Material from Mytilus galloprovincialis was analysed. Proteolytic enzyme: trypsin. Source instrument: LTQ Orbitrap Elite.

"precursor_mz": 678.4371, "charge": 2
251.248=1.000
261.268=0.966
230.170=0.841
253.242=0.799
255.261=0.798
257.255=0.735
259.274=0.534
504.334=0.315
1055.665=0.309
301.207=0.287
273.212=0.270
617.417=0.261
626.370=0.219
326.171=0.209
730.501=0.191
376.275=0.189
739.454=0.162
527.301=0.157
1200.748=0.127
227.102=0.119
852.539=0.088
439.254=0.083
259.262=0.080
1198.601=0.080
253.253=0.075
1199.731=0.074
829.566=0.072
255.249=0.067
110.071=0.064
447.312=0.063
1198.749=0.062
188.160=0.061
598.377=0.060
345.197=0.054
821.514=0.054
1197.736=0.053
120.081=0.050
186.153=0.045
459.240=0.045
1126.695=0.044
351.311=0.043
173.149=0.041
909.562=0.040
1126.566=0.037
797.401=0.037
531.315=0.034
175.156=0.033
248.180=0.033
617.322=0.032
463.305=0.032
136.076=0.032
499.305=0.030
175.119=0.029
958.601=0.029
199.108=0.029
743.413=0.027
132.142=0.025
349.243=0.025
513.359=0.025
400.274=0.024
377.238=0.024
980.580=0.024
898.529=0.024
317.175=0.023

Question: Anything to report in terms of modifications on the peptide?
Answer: Yes; a TMT 6/10/11-plex tag on the N-terminus and a TMT 6/10/11-plex tag on K9.

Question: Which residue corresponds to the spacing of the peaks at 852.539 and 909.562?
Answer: Here the gap is 57.023, a match for glycine (G) with its residue mass of 57.021.

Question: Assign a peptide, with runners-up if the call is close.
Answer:
#1 (tmt)-APEVILGAK(tmt), probability 99%

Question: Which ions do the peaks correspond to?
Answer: 230.170 is cleaved tag, 273.212 is a1, 301.207 is b1, 326.171 is internal PEV, 376.275 is y1, 439.254 is internal PEVI, 447.312 is y2, 499.305 is a3, 504.334 is y3, 527.301 is b3, 598.377 is a4, 617.417 is y4, 626.370 is b4, 730.501 is y5, 739.454 is b5, 829.566 is y6, 852.539 is b6, 909.562 is b7, 1055.665 is y8

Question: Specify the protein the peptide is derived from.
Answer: dual-specificity kinase (MGAL_10B045997, A0A8B6G6K2), residues 353 to 361.

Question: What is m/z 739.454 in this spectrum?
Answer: The signal at m/z 739.454 is annotated b5: the first 5 residues (APEVI), charge 1+.

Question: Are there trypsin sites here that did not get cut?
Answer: Zero.

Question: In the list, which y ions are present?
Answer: y1, y2, y3, y4, y5, y6 and y8.